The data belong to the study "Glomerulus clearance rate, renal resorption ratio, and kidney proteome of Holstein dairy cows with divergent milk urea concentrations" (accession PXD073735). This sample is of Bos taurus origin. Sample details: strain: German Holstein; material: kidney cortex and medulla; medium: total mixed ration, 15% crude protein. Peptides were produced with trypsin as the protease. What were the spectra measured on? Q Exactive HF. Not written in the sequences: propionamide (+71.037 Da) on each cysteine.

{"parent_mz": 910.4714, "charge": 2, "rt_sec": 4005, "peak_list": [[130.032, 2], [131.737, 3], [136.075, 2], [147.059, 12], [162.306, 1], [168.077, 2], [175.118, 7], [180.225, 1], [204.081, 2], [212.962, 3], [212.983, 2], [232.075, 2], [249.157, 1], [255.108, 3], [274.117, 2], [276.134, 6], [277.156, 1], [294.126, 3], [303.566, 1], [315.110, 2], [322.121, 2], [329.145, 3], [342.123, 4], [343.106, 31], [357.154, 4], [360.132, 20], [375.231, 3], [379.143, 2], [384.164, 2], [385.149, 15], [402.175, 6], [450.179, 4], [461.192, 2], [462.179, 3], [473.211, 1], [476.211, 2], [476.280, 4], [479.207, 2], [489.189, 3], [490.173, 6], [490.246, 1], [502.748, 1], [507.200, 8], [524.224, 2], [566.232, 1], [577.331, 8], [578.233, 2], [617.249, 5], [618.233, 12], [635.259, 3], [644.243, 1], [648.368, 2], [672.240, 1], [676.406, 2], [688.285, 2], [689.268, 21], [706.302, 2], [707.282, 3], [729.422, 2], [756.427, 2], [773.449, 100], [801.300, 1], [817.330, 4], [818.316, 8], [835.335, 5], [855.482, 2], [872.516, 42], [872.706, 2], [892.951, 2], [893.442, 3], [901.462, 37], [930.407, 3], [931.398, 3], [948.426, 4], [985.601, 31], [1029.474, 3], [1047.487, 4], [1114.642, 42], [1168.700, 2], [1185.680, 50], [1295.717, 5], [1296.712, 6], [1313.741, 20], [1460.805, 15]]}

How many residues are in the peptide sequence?
16 residues in total.

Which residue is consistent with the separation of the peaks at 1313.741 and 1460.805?
A gap of 147.064 fits phenylalanine (F), residue mass 147.068.

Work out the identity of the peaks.
b(2)-H2O: 168.077
y(1): 175.118
int. GC-CO: 204.081
int. GC: 232.075
int. FQ: 276.134
int. CF-CO: 294.126
int. CF: 322.121
int. QAE: 329.145
b(3)-H2O: 342.123
b(3)-NH3: 343.106
b(3): 360.132
y(3): 375.231
int. GCF: 379.143
int. CFQ: 450.179
int. FQAE: 476.211
y(4): 476.280
a(4): 479.207
b(4)-H2O: 489.189
b(4)-NH3: 490.173
b(4): 507.200
y(5): 577.331
b(5)-H2O: 617.249
b(5)-NH3: 618.233
b(5): 635.259
y(12)-H2O++: 648.368
b(6)-H2O: 688.285
b(6)-NH3: 689.268
y(7)-NH3: 756.427
y(7): 773.449
b(7)-H2O: 817.330
b(7)-NH3: 818.316
b(7): 835.335
y(8)-NH3: 855.482
y(8): 872.516
prec-H2O++: 901.462
b(8)-H2O: 930.407
b(8)-NH3: 931.398
b(8): 948.426
y(9): 985.601
b(9)-H2O: 1029.474
b(9): 1047.487
y(10): 1114.642
y(11): 1185.680
y(12)-H2O: 1295.717
y(12)-NH3: 1296.712
y(12): 1313.741
y(13): 1460.805

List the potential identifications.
{"QGCFQAEIVPVTTTVR": "99%"}

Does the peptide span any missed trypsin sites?
None.

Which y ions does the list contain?
y1, y3, y4, y5, y7, y8, y9, y10, y11, y12 and y13.

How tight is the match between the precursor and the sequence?
The theoretical m/z is 910.4722, which gives an error of -0.9 ppm.

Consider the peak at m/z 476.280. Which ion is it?
Assignment for m/z 476.280: y(4), i.e. the last 4 residues (TTVR), charge 1+.